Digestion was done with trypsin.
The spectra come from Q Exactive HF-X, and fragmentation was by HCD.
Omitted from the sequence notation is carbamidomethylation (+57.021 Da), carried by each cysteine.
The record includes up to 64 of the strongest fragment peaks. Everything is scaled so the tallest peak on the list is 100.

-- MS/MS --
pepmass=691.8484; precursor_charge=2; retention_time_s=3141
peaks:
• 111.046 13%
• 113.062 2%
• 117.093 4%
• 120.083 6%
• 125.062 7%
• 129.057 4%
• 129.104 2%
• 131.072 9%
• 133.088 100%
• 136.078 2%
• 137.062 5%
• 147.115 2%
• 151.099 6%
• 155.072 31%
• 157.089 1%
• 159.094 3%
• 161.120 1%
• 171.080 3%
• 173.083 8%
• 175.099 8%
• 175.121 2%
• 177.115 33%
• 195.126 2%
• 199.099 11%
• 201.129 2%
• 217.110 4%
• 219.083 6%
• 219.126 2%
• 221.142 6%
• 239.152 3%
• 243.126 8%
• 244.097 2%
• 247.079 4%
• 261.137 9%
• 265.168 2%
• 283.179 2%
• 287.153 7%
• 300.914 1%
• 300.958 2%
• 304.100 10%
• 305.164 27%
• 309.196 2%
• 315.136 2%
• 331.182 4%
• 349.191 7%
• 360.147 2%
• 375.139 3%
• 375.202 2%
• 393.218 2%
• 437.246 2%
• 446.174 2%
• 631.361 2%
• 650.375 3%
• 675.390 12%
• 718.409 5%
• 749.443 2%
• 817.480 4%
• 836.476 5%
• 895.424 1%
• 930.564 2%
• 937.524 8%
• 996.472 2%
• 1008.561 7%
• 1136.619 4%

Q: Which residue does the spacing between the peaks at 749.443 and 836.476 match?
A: Gap 87.033: serine (S), residue mass 87.032.

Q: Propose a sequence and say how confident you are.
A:
  DMGAATSVNTLFR 99%

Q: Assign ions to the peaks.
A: 175.121 is y1, 650.375 is y5, 749.443 is y6, 836.476 is y7, 937.524 is y8, 1008.561 is y9, 1136.619 is y11, 247.079 is b2, 304.100 is b3, 375.139 is b4, 446.174 is b5, 305.164 is y2-NH3, 219.083 is a2, 120.083 is Imm-F